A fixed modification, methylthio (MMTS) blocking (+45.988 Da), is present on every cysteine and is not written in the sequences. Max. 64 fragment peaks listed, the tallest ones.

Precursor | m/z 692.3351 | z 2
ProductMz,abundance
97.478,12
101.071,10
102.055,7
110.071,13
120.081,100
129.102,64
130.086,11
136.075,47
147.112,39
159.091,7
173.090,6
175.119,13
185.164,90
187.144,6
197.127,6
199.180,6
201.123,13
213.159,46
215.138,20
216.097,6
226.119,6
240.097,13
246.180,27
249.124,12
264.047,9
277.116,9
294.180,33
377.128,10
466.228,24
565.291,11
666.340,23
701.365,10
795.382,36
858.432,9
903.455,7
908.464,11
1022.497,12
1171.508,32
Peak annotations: 102.055 imm(E); 120.081 imm(F); 129.102 y1-H2O; 130.086 y1-NH3; 147.112 y1; 185.164 a2; 201.123 int. TV; 213.159 b2; 264.047 int. CN; 294.180 y2; 377.128 int. LCN; 466.228 y4; 565.291 y5; 666.340 y6; 795.382 y7; 908.464 y8; 1022.497 y9; 1171.508 y10
First choice: VLCNLETVGDFK (almost certain, 99%)
Modifications: only the fixed ones
Intensity explained: 70%
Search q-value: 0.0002
Protein's organism: Saccharomyces cerevisiae
Neutral mass: 1382.656 Da
Residues the ladder does not order: V1-L2, G9-D10

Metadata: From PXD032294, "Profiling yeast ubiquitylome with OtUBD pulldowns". The sample originates from Saccharomyces cerevisiae. Sample conditions: material: whole cell lysate, affinity pulldown eluate; medium: YPD; time: mid-exponential phase. Proteins were proteolysed with trypsin. Acquired on Q Exactive.